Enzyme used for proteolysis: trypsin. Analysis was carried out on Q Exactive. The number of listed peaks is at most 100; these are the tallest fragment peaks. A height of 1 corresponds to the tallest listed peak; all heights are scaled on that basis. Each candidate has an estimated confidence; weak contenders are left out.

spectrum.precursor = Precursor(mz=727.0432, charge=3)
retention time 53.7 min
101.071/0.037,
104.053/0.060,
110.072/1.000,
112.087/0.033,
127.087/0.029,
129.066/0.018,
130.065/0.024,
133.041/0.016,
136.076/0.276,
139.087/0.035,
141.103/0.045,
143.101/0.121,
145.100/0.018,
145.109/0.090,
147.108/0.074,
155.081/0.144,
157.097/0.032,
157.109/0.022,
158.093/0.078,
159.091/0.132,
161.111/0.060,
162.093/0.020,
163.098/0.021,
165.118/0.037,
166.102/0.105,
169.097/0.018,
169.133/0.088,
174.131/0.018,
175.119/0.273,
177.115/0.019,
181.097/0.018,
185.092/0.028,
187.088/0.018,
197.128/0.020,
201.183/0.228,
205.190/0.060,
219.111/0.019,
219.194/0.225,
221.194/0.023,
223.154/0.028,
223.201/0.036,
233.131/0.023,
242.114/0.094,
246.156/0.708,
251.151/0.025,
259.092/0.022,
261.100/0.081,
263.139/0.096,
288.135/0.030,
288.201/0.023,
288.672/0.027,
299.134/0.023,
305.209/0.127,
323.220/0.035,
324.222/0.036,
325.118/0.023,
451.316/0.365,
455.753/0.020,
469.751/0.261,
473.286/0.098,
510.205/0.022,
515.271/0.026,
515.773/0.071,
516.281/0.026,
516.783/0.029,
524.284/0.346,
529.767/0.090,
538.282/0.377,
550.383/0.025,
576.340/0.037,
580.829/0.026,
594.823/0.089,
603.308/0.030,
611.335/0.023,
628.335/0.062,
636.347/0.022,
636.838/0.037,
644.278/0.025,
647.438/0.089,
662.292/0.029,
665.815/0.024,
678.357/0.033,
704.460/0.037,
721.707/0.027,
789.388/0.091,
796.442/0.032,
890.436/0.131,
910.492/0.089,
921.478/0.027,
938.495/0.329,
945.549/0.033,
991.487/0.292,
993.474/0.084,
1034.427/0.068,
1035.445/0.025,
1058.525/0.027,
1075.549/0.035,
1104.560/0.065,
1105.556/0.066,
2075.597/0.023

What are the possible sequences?
[iTRAQ8plex]-RDTFNHLTTWLEDAR
ID confidence: almost certain

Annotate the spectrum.
immonium H at 110.072, immonium R-NH3 at 112.087, y1-H2O at 157.109, y1-NH3 at 158.093, immonium W at 159.091, y1 at 175.119, y3 2+ at 181.097, HL-CO internal at 223.154, y2 at 246.156, HL internal at 251.151, TW internal at 288.135, b2 2+ at 288.672, intact tag at 305.209, b5 2+ at 469.751, b6-NH3 2+ at 529.767, b6 2+ at 538.282, b2 at 576.340, b7 2+ at 594.823, y5 at 603.308, b8-H2O 2+ at 636.347, b8-NH3 2+ at 636.838, y6 at 789.388, y7 at 890.436, b5-NH3 at 921.478, b5 at 938.495, y8 at 991.487, b6-NH3 at 1058.525, b6 at 1075.549, y9 at 1104.560, y9 M+1 at 1105.556

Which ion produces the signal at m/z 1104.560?
The ion y9 accounts for m/z 1104.560: the last 9 residues (LTTWLEDAR), charge 1+.